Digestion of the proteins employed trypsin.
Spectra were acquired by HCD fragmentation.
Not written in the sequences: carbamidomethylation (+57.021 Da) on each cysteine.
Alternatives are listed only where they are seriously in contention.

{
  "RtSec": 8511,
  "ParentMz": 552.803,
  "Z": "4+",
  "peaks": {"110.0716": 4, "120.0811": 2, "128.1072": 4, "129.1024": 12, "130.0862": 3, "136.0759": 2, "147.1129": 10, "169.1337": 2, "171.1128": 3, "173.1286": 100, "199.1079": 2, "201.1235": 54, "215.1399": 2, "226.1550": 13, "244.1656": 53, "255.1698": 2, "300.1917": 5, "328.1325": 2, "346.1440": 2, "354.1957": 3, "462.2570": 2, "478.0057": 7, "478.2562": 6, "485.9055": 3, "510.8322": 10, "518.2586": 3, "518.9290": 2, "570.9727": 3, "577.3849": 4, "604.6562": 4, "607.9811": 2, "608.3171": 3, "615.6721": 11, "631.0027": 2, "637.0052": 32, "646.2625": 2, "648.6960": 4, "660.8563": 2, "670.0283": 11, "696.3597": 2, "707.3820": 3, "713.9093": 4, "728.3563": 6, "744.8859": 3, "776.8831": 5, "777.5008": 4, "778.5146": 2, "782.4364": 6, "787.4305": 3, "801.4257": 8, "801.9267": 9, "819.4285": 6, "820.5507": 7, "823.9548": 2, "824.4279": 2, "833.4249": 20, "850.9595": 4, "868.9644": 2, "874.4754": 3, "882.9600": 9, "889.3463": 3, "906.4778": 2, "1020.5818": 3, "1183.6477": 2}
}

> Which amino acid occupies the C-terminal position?
Lysine, i.e. K.

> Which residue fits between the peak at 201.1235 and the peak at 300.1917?
Gap: 99.0682 | Match: valine (V) | Residue mass: 99.0684

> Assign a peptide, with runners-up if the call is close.
SIVPTM[Oxidation]HYQDSLPRLPIPK
Confidence in the match: almost certain

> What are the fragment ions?
110.0716 = H immonium, 129.1024 = y1-H2O, 130.0862 = y1-NH3, 136.0759 = Y immonium, 147.1129 = y1, 171.1128 = int. PT-CO, 173.1286 = a2, 199.1079 = int. PT, 201.1235 = b2, 226.1550 = y2-H2O, 244.1656 = y2, 300.1917 = b3, 328.1325 = int. PTM[Oxidation]-H2O, 346.1440 = int. PTM[Oxidation], 478.0057 = y16++++, 478.2562 = y16++++ 13C, 510.8322 = y9++, 570.9727 = y14+++, 577.3849 = int. PRLPI, 604.6562 = y15+++, 637.0052 = y16+++, 646.2625 = int. PTM[Oxidation]HY, 670.0283 = y17+++, 713.9093 = y12++, 782.4364 = y13++, 874.4754 = y15-CH4SO++, 906.4778 = y15++